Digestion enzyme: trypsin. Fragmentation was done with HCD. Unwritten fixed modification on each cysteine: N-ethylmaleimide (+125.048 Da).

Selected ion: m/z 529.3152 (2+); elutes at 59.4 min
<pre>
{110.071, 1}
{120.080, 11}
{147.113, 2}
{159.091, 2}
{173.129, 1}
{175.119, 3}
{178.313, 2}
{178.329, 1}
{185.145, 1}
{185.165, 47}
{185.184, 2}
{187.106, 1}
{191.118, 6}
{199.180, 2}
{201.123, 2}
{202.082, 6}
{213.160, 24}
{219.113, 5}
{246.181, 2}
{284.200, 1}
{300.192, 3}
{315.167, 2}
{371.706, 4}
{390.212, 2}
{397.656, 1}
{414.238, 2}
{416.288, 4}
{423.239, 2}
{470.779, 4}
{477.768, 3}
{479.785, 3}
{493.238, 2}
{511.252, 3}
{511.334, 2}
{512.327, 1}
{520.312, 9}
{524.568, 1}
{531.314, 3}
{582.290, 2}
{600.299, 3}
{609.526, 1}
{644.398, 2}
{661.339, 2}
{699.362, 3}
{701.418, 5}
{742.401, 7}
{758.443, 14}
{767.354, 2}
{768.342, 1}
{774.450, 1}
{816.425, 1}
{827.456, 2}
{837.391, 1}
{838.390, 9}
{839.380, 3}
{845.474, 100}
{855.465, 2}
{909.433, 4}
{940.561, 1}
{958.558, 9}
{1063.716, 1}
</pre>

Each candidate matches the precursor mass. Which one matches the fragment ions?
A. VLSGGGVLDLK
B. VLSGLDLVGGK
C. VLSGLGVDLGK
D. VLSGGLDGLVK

Answer: D
How many b and y ions does each candidate match? 11 for A, 9 for B, 10 for C and 15 for D.

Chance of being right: 0.99
Labelled peaks:
y1: 147.113
internal LS-CO: 173.129
a2: 185.165
internal LS: 201.123
internal SGG: 202.082
b2: 213.160
y2: 246.181
b3: 300.192
internal LSGG: 315.167
b5: 414.238
y4: 416.288
y9 2+: 423.239
y10-H2O 2+: 470.779
y10 2+: 479.785
precursor-H2O 2+: 520.312
y5: 531.314
y6: 644.398
b8: 699.362
y7: 701.418
y8: 758.443
y9-H2O: 827.456
y9: 845.474
y10: 958.558